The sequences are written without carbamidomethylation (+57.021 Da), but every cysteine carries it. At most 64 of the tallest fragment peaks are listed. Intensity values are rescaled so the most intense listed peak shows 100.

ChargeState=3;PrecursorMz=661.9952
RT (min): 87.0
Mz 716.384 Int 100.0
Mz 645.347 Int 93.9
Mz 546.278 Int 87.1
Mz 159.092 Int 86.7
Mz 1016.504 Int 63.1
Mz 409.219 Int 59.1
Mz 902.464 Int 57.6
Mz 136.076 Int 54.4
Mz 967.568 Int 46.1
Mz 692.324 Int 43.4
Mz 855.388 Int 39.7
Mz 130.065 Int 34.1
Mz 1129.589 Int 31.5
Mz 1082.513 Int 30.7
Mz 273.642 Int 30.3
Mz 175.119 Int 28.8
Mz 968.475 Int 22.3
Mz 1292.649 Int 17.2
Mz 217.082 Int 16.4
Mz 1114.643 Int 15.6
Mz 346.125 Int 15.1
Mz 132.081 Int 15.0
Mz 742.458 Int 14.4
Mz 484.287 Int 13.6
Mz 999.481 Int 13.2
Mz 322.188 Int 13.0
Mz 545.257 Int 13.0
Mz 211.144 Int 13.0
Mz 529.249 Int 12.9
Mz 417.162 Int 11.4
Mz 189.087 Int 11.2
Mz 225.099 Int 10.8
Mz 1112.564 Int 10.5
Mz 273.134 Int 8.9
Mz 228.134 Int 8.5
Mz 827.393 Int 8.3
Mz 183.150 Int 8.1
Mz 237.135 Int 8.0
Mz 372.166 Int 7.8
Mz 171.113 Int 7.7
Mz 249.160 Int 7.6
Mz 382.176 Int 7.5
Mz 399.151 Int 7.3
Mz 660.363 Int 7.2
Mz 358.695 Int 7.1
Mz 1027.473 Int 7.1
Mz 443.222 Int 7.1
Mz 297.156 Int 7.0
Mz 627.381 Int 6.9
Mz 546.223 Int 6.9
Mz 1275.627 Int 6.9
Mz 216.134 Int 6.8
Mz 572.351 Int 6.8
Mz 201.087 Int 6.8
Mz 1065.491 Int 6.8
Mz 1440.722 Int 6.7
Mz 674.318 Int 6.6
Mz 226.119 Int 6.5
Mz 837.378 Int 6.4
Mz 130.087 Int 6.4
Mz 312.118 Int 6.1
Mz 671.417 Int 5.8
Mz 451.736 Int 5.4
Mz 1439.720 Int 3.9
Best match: KSEEAFYLNWAVHSFR
Reliability: 0.99
Alternatives: n/a
PTMs: none; Theoretical neutral mass: 1982.9639 Da; Precursor mass error: -0.1 ppm; Backbone bonds with an ion: 12 of 15; Precursor neutral mass: 1982.964 Da; Order not fixed by the main ion series: K1-S2, E3-A5
Annotated peaks:
* 136.076 = imm. Y
* 159.092 = imm. W
* 171.113 = internal AV
* 175.119 = y1
* 189.087 = internal SE-CO
* 201.087 = internal EA
* 216.134 = b2
* 217.082 = internal SE
* 225.099 = internal HS
* 228.134 = internal LN
* 237.135 = internal VH
* 273.134 = b5 2+
* 273.642 = y4 2+
* 322.188 = y2
* 346.125 = internal SEE
* 358.695 = y6 2+
* 372.166 = internal NWA
* 382.176 = internal AFY
* 409.219 = y3
* 417.162 = internal SEEA
* 443.222 = y7-NH3 2+
* 451.736 = y7 2+
* 529.249 = y4-NH3
* 545.257 = b5
* 546.278 = y4
* 645.347 = y5
* 674.318 = b6-H2O
* 692.324 = b6
* 716.384 = y6
* 827.393 = a7
* 837.378 = b7-H2O
* 855.388 = b7
* 902.464 = y7
* 968.475 = b8
* 999.481 = y8-NH3
* 1016.504 = y8
* 1065.491 = b9-NH3
* 1082.513 = b9
* 1112.564 = y9-NH3
* 1129.589 = y9
* 1275.627 = y10-NH3
* 1292.649 = y10
* 1439.720 = y11
* 1440.722 = y11 13C
Another precursor seems to contribute: LPFPQAVLINGR (2+), giving b2 211.144, y5 572.351, y6 671.417, y7 742.458, y9 967.568, y10 1114.643

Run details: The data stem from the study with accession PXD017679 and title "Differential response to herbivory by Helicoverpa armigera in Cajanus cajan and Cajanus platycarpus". Organism(s): Cajanus cajan. Recorded for this sample: material: leaf. The digest was prepared with trypsin. Acquired on Q Exactive HF.